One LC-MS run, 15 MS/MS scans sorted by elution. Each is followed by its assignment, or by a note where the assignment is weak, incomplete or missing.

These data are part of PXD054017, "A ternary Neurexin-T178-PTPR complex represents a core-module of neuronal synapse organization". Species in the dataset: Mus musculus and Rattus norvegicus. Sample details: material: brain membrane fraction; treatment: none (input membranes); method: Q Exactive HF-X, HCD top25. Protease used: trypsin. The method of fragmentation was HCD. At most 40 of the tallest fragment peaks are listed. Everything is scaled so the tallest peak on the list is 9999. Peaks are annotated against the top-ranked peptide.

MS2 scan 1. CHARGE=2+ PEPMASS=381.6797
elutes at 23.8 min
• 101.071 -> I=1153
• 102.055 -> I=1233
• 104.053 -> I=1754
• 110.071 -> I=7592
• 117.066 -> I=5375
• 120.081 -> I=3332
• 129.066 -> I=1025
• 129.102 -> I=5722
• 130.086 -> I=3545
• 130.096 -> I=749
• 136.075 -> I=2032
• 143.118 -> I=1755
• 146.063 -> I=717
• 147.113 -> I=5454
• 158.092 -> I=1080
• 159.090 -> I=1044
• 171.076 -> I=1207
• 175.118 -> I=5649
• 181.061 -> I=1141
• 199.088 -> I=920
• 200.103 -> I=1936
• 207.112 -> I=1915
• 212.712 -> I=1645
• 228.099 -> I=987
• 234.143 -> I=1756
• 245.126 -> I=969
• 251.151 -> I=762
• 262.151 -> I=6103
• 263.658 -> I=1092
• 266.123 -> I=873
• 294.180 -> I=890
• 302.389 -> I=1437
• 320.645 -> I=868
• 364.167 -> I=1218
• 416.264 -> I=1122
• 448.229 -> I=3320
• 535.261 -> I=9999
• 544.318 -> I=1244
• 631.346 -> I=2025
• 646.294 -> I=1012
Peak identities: no assignments
Rank 1: none found

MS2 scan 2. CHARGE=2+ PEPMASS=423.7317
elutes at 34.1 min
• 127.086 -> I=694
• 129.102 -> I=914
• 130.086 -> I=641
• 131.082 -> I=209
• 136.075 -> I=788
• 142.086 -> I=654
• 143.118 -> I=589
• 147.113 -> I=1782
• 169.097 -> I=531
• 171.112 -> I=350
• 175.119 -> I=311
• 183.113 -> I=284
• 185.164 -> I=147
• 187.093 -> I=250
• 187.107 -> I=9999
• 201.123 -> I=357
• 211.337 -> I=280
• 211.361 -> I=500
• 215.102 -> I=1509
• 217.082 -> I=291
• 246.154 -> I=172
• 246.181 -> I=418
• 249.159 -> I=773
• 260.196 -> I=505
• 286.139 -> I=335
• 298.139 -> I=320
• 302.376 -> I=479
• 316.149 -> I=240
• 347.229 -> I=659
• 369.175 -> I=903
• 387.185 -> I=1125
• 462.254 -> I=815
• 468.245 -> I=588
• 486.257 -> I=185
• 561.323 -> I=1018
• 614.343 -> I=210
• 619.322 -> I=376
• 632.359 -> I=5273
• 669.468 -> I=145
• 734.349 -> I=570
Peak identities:
y1-H2O 129.102
y1-NH3 130.086
internal VA-CO 143.118
y1 147.113
internal VA 171.112
internal TV-H2O 183.113
a2 187.107
internal TV 201.123
b2 215.102
internal DT 217.082
y2 246.181
b3 286.139
internal VDT-H2O 298.139
internal VDT 316.149
y3 347.229
internal AVDT 387.185
y4 462.254
y5 561.323
y6 632.359
Rank 1: DVAVDTVK, 0.95
Cleavages seen: 6 of 7
Residues the ladder does not order: D1-V2

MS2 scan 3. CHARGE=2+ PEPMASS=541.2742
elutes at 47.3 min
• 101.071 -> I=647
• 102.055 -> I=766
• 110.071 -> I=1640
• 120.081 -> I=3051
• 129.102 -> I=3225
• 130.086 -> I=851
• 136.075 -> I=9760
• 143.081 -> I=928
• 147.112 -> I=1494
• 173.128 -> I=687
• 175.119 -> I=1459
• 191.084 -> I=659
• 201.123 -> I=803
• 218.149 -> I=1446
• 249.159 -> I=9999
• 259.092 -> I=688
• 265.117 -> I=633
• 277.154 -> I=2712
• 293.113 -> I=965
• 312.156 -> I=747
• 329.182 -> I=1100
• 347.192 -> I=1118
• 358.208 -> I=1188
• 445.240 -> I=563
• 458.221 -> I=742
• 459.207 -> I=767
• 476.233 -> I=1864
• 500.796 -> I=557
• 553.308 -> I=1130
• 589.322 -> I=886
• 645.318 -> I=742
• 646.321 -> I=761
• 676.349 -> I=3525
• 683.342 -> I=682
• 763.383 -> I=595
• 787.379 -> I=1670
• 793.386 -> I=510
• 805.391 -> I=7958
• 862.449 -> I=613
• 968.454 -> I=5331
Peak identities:
imm E 102.055
y1-H2O 129.102
y1-NH3 130.086
imm Y 136.075
y1 147.112
y2-NH3 201.123
y2 218.149
a2 249.159
internal EE 259.092
internal YE-CO 265.117
b2 277.154
internal YE 293.113
y3-H2O 329.182
y3 347.192
y4-H2O 458.221
y4-NH3 459.207
y4 476.233
y5 589.322
y6 676.349
y7-H2O 787.379
y7 805.391
y8 968.454
Rank 1: IYESIEEAK, 0.99
Cleavages seen: 8 of 8
Residues the ladder does not order: none

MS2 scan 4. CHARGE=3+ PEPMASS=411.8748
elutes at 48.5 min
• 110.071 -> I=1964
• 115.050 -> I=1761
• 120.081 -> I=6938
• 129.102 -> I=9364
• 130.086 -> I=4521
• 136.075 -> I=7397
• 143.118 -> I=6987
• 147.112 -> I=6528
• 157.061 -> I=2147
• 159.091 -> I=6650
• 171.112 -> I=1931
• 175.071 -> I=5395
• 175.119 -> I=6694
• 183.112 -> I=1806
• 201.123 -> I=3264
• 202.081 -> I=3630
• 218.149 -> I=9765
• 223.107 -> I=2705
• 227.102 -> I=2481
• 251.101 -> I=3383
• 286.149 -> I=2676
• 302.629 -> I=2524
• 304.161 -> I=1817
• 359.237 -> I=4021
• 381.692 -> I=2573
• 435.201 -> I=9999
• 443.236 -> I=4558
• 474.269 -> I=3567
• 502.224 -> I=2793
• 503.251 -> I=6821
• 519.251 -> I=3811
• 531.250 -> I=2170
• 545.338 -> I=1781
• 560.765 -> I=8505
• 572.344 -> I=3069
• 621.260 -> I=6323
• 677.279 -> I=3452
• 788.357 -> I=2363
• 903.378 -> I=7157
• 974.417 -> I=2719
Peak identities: no assignments
Rank 1: unidentified

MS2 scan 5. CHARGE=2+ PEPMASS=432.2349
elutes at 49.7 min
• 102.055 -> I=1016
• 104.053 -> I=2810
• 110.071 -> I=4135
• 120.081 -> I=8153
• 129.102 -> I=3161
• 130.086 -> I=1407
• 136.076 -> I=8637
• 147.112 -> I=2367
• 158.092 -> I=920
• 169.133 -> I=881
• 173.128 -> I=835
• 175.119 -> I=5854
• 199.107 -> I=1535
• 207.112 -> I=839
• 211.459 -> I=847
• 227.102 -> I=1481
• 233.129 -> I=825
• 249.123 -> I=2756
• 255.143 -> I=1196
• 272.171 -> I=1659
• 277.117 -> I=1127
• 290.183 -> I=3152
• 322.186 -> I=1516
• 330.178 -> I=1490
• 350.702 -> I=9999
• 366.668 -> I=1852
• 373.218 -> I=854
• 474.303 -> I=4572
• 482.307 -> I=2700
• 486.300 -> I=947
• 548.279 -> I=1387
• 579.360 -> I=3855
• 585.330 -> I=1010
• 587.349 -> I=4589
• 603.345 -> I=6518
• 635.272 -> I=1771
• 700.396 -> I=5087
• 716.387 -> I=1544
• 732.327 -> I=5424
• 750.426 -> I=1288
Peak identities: no assignments
Rank 1: not identified

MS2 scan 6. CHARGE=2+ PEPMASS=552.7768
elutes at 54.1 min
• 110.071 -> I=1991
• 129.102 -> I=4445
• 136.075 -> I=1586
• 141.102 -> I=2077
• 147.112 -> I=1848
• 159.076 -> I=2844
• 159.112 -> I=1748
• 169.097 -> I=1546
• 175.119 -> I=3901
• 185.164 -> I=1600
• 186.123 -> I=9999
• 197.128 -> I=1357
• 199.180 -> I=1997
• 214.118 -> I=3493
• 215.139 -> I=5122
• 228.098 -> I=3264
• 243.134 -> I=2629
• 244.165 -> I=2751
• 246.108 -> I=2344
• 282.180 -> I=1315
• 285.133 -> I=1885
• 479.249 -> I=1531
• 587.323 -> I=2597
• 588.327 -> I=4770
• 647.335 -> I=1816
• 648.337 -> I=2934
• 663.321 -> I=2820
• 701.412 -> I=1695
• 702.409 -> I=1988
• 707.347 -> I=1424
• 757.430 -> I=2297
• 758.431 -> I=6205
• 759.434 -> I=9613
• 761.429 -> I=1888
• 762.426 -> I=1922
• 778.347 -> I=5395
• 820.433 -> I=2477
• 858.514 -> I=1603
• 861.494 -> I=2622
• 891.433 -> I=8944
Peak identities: no assignments
Rank 1: unidentified

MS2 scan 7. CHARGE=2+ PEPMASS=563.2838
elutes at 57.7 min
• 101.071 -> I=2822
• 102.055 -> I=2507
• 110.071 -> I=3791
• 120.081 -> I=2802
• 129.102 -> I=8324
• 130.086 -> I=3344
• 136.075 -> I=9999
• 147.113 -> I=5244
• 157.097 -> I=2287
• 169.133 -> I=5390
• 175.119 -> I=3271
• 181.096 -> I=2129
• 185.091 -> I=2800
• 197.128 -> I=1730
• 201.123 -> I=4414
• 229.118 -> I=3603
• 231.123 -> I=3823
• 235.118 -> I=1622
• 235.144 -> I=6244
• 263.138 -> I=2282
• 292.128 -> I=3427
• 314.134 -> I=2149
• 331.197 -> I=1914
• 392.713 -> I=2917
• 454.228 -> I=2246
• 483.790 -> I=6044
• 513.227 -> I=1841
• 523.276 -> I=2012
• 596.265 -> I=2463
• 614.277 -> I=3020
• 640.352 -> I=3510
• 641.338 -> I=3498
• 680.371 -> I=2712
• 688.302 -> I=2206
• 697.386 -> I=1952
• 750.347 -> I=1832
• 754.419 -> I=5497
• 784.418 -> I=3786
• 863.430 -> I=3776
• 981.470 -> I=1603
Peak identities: no assignments
Rank 1: unknown

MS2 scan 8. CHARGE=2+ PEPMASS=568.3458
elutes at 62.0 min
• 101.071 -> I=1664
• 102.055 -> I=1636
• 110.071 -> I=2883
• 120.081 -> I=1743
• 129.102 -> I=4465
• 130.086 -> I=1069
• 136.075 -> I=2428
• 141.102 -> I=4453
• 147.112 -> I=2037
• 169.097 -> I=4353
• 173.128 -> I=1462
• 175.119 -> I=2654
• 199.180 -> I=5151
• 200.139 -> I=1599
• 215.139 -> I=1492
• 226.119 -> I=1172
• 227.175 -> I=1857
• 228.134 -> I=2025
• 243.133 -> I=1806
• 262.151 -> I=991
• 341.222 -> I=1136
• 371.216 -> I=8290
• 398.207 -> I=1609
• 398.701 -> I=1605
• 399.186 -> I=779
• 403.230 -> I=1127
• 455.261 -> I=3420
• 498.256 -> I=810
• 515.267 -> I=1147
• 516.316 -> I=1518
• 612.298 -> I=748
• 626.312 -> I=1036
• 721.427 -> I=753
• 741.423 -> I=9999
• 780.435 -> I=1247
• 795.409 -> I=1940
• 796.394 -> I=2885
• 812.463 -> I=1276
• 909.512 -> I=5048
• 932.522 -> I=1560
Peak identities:
imm Q 101.071
y1-H2O 129.102
y1-NH3 130.086
internal PA-CO 141.102
y1 147.112
internal PA 169.097
a2 199.180
internal PQ 226.119
b2 227.175
y7^2 371.216
y4 403.230
y9^2 455.261
y5 516.316
y7 741.423
y8 812.463
y9 909.512
Rank 1: ILPAPQLGAQK, 0.95
Cleavages seen: 6 of 10
Residues the ladder does not order: P5-Q6, G8-Q10

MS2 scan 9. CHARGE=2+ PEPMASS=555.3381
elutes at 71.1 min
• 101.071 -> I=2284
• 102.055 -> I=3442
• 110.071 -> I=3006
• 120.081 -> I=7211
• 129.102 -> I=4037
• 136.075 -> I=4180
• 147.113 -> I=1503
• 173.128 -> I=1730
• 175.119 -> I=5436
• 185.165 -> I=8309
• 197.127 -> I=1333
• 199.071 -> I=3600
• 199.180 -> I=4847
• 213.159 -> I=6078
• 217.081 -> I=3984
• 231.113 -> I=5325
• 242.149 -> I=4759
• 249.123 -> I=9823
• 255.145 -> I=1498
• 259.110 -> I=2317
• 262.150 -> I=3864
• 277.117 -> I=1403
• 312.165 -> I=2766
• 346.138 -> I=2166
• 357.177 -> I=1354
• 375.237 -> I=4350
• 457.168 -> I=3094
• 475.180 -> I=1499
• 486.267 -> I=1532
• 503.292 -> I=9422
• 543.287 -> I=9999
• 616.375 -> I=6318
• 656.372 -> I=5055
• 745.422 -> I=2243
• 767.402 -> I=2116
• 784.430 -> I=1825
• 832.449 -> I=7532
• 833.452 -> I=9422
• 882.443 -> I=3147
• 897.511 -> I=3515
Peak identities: no assignments
Rank 1: unassigned

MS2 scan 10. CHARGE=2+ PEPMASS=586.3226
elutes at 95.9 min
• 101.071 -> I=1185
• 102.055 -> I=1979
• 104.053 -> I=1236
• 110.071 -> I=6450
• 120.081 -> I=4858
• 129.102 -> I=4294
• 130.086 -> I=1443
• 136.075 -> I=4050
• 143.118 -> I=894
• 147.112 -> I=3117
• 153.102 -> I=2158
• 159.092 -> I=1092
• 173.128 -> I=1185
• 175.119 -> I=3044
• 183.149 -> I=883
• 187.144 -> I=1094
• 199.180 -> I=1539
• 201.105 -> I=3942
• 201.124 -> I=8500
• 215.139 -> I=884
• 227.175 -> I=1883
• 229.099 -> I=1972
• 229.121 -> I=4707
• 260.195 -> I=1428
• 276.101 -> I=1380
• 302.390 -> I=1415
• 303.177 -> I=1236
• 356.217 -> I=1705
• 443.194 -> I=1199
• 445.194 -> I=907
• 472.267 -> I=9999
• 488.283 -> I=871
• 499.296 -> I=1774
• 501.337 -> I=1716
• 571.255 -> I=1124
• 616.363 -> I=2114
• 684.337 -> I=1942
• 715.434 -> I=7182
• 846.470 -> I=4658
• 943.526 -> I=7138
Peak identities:
imm Q 101.071
imm E 102.055
imm M 104.053
y1-H2O 129.102
y1-NH3 130.086
y1 147.112
internal LL-CO 199.180
internal PM-CO 201.105
a2 201.124
internal LL 227.175
internal PM 229.099
b2 229.121
y2 260.195
internal PMVD 443.194
y8^2 472.267
y4 501.337
internal PMVDQ 571.255
y5 616.363
internal PMVDQL 684.337
y6 715.434
y7 846.470
y8 943.526
Rank 1: VEPMVDQLLK, 0.98
Cleavages seen: 7 of 9
Protein: Isoleucine--tRNA ligase, cytoplasmic (Iars1, Q8BU30)
Residues: 419-428
Residues the ladder does not order: V1-E2, Q7-L8

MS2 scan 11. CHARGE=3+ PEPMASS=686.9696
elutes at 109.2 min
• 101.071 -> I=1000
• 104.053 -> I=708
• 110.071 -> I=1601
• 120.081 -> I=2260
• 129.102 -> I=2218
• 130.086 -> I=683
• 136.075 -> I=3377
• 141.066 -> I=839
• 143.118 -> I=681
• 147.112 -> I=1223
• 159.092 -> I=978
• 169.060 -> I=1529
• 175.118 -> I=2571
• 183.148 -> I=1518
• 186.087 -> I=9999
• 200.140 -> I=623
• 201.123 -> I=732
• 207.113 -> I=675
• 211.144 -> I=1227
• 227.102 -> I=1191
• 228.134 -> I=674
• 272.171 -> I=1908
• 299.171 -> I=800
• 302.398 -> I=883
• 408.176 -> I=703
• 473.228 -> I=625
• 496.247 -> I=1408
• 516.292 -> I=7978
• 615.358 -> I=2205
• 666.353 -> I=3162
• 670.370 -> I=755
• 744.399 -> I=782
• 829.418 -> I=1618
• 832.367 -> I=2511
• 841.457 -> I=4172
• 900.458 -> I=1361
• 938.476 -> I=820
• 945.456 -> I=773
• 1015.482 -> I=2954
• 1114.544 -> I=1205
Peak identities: no assignments
Rank 1: none found

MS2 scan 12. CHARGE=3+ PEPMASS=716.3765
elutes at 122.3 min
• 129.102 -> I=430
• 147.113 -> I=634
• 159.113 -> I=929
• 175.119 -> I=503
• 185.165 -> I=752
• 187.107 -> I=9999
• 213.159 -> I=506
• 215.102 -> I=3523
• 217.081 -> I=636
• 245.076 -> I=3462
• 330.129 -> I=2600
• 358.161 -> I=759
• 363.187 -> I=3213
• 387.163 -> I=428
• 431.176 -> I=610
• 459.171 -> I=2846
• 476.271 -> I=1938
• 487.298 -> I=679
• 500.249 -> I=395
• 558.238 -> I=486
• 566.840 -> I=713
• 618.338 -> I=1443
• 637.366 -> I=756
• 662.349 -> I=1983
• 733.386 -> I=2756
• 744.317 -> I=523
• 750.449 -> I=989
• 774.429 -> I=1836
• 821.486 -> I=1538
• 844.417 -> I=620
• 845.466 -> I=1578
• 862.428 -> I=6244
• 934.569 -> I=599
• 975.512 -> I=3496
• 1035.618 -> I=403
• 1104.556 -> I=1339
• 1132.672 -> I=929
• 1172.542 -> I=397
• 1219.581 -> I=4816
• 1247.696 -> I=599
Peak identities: no assignments
Rank 1: unassigned

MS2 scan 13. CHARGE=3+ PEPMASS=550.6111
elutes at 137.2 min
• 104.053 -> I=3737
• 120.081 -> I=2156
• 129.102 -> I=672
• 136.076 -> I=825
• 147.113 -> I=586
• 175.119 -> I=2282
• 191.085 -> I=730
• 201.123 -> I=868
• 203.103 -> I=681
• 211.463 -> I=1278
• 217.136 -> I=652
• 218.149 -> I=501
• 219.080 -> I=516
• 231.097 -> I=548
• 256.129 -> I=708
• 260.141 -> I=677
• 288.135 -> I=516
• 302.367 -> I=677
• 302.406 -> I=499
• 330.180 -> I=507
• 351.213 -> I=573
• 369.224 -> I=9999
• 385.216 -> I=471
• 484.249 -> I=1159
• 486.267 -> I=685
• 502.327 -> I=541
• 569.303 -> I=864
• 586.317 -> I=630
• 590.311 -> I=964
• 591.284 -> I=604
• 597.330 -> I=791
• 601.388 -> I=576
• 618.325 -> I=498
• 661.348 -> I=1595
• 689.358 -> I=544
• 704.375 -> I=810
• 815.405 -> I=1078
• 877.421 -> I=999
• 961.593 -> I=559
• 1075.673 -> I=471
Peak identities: no assignments
Rank 1: unassigned

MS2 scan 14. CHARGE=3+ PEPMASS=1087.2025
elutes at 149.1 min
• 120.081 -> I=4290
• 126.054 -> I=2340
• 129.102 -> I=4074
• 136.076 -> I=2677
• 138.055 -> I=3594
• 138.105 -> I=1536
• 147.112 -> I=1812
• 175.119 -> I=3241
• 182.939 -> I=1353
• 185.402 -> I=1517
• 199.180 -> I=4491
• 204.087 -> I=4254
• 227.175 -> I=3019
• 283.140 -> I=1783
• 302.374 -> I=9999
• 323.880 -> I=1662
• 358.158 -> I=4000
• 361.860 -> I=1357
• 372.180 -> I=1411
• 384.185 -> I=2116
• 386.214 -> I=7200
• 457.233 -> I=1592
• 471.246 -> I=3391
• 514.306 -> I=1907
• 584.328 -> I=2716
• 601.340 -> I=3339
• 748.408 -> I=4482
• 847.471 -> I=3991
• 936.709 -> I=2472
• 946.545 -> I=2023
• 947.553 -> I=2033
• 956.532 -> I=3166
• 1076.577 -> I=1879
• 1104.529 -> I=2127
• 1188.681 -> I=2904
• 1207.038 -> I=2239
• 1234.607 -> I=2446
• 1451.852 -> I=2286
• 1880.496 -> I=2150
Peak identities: no assignments
Rank 1: not identified

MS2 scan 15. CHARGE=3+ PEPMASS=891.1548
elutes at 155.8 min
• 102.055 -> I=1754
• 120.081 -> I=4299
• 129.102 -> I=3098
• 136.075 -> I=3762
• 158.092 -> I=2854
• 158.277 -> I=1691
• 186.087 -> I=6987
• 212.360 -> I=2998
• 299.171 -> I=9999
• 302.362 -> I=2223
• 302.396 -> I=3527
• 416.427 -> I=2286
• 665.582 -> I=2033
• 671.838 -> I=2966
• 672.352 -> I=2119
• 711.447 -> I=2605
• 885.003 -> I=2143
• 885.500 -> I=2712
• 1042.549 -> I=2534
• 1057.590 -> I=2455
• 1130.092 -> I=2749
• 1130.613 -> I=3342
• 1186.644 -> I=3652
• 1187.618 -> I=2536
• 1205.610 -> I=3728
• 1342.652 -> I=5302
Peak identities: no assignments
Rank 1: none found